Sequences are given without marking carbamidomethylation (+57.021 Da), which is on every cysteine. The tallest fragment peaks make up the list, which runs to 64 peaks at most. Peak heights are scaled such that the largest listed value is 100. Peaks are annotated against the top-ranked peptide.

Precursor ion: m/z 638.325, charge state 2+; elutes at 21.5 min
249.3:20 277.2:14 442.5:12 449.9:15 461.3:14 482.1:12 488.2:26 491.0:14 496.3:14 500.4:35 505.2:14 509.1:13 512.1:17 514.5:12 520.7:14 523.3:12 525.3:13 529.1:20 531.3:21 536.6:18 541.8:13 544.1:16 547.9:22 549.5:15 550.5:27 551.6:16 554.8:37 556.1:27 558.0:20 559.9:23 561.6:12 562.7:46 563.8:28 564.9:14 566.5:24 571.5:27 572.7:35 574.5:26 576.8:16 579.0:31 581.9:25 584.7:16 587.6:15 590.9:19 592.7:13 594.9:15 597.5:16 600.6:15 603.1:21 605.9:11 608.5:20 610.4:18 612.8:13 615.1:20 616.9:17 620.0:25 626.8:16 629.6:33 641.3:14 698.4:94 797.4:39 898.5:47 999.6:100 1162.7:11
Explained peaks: {"y5": 641.3, "y6": 698.4, "y7": 797.4, "y8": 898.5, "y8^2": 449.9, "y9": 999.6, "y9^2": 500.4, "y10": 1162.7, "y10^2": 581.9, "b2": 277.2, "b4-18": 461.3, "a2": 249.3, "precursor-18^2": 629.6}
ID: IYTTVGSQHNR
Est. probability: 0.99
Explained intensity: 32% | Bond coverage: 6 of 10 | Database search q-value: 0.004 | Precursor neutral mass: 1274.635 Da

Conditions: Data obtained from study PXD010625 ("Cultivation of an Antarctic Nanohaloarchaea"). The sample: run type: fraction series; organism: Candidatus Nanohaloarchaeum antarcticus with Halorubrum lacusprofundi (enrichment co-culture); material: cells (whole cell protein extract); extract: SDS-PAGE gel slice, in-gel trypsin digest; fraction: gel slice above 315 kDa. Cleaved with trypsin. Mass spectrometer used: Orbitrap Fusion Lumos. Fragment m/z values are accurate only to about 0.5.